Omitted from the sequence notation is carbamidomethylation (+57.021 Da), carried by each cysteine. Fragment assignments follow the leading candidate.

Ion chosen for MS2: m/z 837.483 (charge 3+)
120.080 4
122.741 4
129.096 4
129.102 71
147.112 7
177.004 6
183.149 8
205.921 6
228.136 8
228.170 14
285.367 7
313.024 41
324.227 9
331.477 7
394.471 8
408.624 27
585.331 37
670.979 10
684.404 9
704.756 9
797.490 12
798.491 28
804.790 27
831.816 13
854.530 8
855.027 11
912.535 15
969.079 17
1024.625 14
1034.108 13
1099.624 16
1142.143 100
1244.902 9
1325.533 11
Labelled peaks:
585.331 y5
684.404 y6
797.490 y7
1024.625 y9
854.530 y15²⁺
1034.108 y18²⁺
1142.143 y20²⁺
228.170 b2
831.816 prec-NH3³⁺
855.027 y15²⁺ 13C
Interpretation: VKSEMIDITRSIINIIVPLAER (prob. 90%)
Theoretical neutral mass: 2509.4302 Da
Intensity explained: 39%
Bonds covered: 7 of 21
Protein match: Chondroitin sulfate N-acetylgalactosaminyltransferase 2 (CSGALNACT2, Q8N6G5)
Taxon: Homo sapiens
Stretches of unproven order: V1-K2, S3-E4, M5-D7, I8-I13, N14-I15, P18-R22

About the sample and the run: Species sampled: Homo sapiens. Proteolysis: trypsin. The spectra were recorded with HCD fragmentation.